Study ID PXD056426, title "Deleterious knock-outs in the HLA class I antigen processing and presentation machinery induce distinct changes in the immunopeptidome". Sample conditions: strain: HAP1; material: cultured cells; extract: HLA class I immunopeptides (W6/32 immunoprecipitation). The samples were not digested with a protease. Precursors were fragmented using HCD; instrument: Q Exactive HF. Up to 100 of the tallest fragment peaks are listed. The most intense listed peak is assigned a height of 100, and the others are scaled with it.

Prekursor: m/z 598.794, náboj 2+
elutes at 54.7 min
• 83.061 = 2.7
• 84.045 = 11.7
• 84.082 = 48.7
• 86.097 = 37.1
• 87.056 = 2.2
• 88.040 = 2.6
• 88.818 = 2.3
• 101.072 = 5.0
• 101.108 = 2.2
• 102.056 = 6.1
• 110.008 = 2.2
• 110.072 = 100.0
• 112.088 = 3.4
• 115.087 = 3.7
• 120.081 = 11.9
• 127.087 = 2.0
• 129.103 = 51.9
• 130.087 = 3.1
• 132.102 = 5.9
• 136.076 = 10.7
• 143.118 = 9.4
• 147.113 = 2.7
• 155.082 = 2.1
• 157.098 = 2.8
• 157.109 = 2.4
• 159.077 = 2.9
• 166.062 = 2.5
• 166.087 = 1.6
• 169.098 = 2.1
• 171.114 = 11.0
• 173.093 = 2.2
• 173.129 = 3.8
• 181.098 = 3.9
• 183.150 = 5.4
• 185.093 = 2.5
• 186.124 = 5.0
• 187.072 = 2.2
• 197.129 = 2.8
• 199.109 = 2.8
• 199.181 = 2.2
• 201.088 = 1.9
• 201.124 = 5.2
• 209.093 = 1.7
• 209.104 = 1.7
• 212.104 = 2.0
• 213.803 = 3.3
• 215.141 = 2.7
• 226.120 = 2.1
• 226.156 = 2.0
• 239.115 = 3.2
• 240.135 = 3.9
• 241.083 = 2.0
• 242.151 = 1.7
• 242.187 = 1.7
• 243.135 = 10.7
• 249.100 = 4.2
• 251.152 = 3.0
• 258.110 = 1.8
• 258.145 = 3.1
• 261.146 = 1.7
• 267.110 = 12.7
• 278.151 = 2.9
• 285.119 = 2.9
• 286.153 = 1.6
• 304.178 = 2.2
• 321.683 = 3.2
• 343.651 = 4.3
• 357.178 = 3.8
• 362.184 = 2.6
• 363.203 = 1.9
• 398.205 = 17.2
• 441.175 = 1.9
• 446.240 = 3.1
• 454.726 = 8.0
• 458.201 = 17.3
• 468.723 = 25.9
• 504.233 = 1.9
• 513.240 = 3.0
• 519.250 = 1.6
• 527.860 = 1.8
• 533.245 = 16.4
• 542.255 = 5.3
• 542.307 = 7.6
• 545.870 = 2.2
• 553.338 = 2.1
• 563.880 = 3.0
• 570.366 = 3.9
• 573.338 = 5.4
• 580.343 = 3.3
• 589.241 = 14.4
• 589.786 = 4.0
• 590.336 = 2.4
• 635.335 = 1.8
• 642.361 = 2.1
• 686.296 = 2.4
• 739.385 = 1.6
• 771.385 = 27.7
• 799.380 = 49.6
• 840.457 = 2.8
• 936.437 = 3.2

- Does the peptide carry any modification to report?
  No reportable modification.

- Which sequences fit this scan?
  1. REGDMPIHEL - 99%

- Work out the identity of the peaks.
  y1 132.102, y2 261.146, y3 398.205, y6 739.385, b2 286.153, b4 458.201, b5 589.241, b6 686.296, b6++ 343.651, b7 799.380, b8 936.437, b8++ 468.723, b9++ 533.245, y2-H2O 243.135, y5-H2O 590.336, b4-NH3 441.175, a7 771.385, prec-H2O++ 589.786, internal EG-CO 159.077, internal EG 187.072, internal HE-CO 239.115, internal HE-H2O 249.100, internal IH 251.152, internal HE 267.110, immonium E-H2O 84.045, immonium L/I 86.097, immonium D 88.040, immonium E 102.056, immonium H 110.072, immonium R-NH3 112.088

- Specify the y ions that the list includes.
  y1, y2, y3 and y6.

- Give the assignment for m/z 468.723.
  What appears at m/z 468.723 is b8++, namely the first 8 residues (REGDMPIH), charge 2+.